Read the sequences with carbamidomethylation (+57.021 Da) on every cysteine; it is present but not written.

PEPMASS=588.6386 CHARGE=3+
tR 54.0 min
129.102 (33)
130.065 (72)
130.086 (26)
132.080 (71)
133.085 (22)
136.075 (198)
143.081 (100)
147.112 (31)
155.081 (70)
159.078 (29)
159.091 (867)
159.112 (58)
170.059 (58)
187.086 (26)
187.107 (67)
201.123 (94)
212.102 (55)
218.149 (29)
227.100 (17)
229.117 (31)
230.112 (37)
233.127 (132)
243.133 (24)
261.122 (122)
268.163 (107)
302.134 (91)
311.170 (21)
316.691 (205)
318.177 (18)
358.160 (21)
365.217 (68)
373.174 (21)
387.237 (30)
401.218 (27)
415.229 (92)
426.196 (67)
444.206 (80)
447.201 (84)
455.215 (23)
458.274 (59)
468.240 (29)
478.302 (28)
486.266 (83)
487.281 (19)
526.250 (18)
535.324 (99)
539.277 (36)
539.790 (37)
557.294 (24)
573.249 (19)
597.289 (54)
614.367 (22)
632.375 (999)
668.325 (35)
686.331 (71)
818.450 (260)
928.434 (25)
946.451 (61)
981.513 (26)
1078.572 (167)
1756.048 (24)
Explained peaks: 147.112: y1 +K | 218.149: y2 +A | 365.217: y3 +F | 478.302: y4 +L | 535.324: y5 +G | 268.163: y5²⁺ | 632.375: y6 +P | 316.691: y6²⁺ | 818.450: y7 +W | 981.513: y8 +Y | 1078.572: y9 +P | 539.790: y9²⁺ | 143.081: b2 +AA | 230.112: b3 +S | 444.206: b5 +VD | 557.294: b6 +I | 686.331: b7 +E | 946.451: b9 +PY | 129.102: y1-H2O | 130.086: y1-NH3 | 201.123: y2-NH3 | 401.218: y7-NH3²⁺ | 212.102: b3-H2O | 311.170: b4-H2O | 426.196: b5-H2O | 539.277: b6-H2O | 668.325: b7-H2O | 928.434: b9-H2O | 155.081: int(PG) | 159.078: int(AS) | 159.112: int(SV-CO) | 187.107: int(SV) | 227.100: int(EP) | 229.117: int(DI) | 233.127: int(PY-CO) | 243.133: int(IE) | 261.122: int(PY) | 302.134: int(SVD) | 318.177: int(GLF) | 358.160: int(DIE) | 447.201: int(PYW) | 455.215: int(DIEP) | 486.266: int(PGLFA) | 136.075: Y immonium | 159.091: W immonium
Proposed sequence: AASVDIEPYWPGLFAK
Match probability: 0.99
Close rivals: none found
PTMs: none | Error: +0.5 ppm | Explained intensity: 88% | Bond coverage: 13 of 15 | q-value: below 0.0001

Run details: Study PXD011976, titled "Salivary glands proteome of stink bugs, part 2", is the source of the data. Material from Nezara viridula was analysed. Salivary gland proteomes of two phytophagous stink bugs, the invasive brown marmorated stink bug and the native southern green stink bug, were characterised by LC-MS/MS to compare salivary protein functions relevant to plant-insect interactions. This part of the dataset holds the southern green stink bug sample. Experimental condition: material: salivary glands; sex and stage: mature female; extract: soluble protein extract, trypsin digest. For digestion, trypsin was used. Spectra were acquired on Q Exactive Plus.